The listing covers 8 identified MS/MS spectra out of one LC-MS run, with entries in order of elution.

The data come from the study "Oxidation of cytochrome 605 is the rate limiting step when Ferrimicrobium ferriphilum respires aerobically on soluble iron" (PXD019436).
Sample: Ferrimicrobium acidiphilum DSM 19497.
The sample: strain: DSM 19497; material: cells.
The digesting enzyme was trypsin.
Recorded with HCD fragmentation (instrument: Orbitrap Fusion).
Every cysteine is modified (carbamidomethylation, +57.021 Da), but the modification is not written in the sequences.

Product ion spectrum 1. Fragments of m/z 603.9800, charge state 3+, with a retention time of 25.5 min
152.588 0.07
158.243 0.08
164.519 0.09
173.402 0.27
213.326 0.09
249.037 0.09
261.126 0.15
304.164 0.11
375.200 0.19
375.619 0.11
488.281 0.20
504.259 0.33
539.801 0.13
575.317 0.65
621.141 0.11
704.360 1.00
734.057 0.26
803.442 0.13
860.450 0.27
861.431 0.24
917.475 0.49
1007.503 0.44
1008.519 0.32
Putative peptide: VFHHATSLGGVESLAER 0.99
Modified residues: none
Precursor mass error: +0.7 ppm
Order not shown by the fragments: V1-L8, E16-R17
Ions assigned: 304.16 is y2; 375.20 is y3; 488.28 is y4; 575.32 is y5; 704.36 is y6; 860.45 is y8; 917.48 is y9; 1007.50 is b10; 504.26 is b10^2+

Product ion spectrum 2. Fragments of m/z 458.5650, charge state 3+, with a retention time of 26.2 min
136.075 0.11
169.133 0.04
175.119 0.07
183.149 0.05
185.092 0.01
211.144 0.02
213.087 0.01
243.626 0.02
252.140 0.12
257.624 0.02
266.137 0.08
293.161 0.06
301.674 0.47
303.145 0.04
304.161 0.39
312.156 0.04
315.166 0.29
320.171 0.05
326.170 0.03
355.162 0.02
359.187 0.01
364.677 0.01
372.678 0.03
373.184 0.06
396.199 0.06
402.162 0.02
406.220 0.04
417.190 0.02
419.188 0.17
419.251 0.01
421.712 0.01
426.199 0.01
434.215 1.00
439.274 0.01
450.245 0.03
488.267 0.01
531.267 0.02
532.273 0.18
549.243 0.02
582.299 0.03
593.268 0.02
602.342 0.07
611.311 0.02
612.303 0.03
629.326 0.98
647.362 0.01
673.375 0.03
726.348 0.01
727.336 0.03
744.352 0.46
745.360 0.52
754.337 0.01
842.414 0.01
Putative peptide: YRNPVDPLDER 0.99
Modified residues: none
Precursor mass error: -0.3 ppm
Order not shown by the fragments: Y1-R2
Ions assigned: 175.12 is y1; 304.16 is y2; 419.19 is y3; 532.27 is y4; 629.33 is y5; 315.17 is y5^2+; 744.35 is y6; 372.68 is y6^2+; 320.17 is b2; 434.22 is b3; 531.27 is b4; 266.14 is b4^2+; 745.36 is b6; 373.18 is b6^2+; 842.41 is b7; 421.71 is b7^2+; 402.16 is y3-NH3; 611.31 is y5-H2O; 612.30 is y5-NH3; 726.35 is y6-H2O; 303.15 is b2-NH3; 417.19 is b3-NH3; 257.62 is b4-NH3^2+; 406.22 is a3; 183.15 is int. PL-CO; 185.09 is int. DP-CO; 211.14 is int. PL; 213.09 is int. DP; 312.16 is int. PVD; 326.17 is int. DPL; 426.20 is int. NPVD; 136.08 is Y immonium

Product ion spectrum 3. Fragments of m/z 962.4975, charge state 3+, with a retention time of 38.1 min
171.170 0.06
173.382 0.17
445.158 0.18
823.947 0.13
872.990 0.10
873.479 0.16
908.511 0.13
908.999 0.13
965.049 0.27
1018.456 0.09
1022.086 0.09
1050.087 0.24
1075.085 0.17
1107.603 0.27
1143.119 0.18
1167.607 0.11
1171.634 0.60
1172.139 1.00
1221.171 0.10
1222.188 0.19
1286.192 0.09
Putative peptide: DAEEVGADGILAVTPYYNRPPQAGLIR 0.90
Modified residues: none
Precursor mass error: -0.4 ppm
Order not shown by the fragments: D1-E4, G9-I10, V13-R27
Ions assigned: 872.99 is y15^2+; 908.51 is y16^2+; 965.05 is y17^2+; 1050.09 is y19^2+; 1107.60 is y20^2+; 1143.12 is y21^2+; 1171.63 is y22^2+; 1221.17 is y23^2+; 445.16 is b4; 1172.14 is y22^2+ 13C

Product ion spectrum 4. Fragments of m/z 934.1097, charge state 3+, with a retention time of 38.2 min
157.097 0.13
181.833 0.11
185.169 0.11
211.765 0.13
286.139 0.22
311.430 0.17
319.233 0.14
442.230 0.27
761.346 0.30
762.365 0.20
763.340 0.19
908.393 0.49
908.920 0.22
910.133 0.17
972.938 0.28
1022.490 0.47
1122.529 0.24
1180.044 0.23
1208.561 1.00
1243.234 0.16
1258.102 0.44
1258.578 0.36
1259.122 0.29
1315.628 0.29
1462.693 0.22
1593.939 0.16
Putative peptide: GVEVGDSLVEEQMIDQCQHLLDTGK 0.90
Modified residues: only the fixed ones
Precursor mass error: +0.6 ppm
Order not shown by the fragments: G1-V2, S7-L8, E10-K25
Ions assigned: 972.94 is y16^2+; 1022.49 is y17^2+; 1122.53 is y19^2+; 1180.04 is y20^2+; 1208.56 is y21^2+; 1258.10 is y22^2+; 157.10 is b2; 286.14 is b3; 442.23 is b5

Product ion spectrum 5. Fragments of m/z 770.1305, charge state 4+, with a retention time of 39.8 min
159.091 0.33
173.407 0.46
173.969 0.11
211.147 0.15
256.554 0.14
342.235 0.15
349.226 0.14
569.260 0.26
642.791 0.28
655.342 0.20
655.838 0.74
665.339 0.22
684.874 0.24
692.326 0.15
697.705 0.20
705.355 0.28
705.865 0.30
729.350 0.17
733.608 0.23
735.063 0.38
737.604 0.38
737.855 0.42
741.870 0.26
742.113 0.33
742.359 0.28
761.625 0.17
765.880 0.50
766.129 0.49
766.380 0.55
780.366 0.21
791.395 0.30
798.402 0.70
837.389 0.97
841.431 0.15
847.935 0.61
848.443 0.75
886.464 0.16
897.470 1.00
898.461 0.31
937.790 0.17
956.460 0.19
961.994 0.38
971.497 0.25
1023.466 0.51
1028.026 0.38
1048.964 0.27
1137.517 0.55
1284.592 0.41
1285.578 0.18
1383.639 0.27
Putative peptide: LPGTTASTNNARPQWVVFNWGDFHSFK 0.90
Modified residues: none
Precursor mass error: -0.5 ppm
Order not shown by the fragments: L1-P2, G3-Q14, F23-K27
Ions assigned: 665.34 is y5; 780.37 is y6; 837.39 is y7; 1023.47 is y8; 1137.52 is y9; 569.26 is y9^2+; 1284.59 is y10; 642.79 is y10^2+; 1383.64 is y11; 692.33 is y11^2+; 741.87 is y12^2+; 956.46 is y25^3+; 211.15 is b2; 705.36 is b14^2+; 798.40 is b15^2+; 847.94 is b16^2+; 897.47 is b17^2+; 1028.03 is b19^2+; 961.99 is b18-H2O^2+; 765.88 is prec-NH3^4+; 159.09 is W immonium; 766.13 is prec-NH3^4+ 13C; 766.38 is prec-NH3^4+ 13C2; 848.44 is b16^2+ 13C

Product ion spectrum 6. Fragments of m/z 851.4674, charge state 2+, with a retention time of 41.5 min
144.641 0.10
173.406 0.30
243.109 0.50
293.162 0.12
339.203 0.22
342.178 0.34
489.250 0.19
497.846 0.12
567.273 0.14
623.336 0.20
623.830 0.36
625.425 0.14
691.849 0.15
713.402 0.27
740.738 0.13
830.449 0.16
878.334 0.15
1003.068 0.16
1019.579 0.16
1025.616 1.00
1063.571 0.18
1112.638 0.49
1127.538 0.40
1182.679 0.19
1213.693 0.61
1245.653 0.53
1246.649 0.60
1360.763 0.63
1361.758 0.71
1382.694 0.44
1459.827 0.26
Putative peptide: NQVFTSPSAAAAVILGR 0.90
Modified residues: none
Precursor mass error: -0.4 ppm
Order not shown by the fragments: N1-Q2, P7-R17
Ions assigned: 1025.62 is y11; 1112.64 is y12; 1213.69 is y13; 1360.76 is y14; 1459.83 is y15; 243.11 is b2; 342.18 is b3; 489.25 is b4; 1127.54 is b12-H2O; 1361.76 is y14 13C

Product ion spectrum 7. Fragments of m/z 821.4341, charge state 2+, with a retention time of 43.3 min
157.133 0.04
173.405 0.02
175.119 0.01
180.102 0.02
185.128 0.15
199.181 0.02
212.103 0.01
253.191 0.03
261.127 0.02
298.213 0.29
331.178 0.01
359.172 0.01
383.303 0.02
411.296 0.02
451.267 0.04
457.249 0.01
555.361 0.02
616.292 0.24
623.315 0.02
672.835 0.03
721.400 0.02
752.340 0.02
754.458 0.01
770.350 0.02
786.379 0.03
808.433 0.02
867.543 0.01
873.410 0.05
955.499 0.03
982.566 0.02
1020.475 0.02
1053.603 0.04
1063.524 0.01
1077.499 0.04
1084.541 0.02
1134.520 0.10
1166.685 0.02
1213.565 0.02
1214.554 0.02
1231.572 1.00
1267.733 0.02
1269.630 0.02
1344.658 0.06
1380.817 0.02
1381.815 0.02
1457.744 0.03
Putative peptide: AIIIPGGFSYGDYLR 0.99
Modified residues: none
Precursor mass error: -1.6 ppm
Order not shown by the fragments: A1-I2, G11-D12, Y13-L14
Ions assigned: 175.12 is y1; 451.27 is y3; 623.32 is y5; 786.38 is y6; 873.41 is y7; 1020.48 is y8; 1077.50 is y9; 1134.52 is y10; 1231.57 is y11; 616.29 is y11^2+; 1344.66 is y12; 672.84 is y12^2+; 1457.74 is y13; 185.13 is b2; 298.21 is b3; 411.30 is b4; 1213.57 is y11-H2O; 1214.55 is y11-NH3; 157.13 is a2; 383.30 is a4; 212.10 is int. PGG; 359.17 is int. PGGF

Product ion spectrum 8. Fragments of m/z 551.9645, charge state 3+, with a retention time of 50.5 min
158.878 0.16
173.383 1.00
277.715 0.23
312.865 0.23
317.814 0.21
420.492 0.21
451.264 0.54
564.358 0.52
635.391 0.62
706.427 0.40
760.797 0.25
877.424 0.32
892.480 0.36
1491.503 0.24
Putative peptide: WLFAPFDAAAILYR 0.90
Modified residues: none
Precursor mass error: +0.1 ppm
Order not shown by the fragments: W1-F6, L12-R14
Ions assigned: 451.26 is y3; 564.36 is y4; 635.39 is y5; 706.43 is y6; 892.48 is y8; 877.42 is b7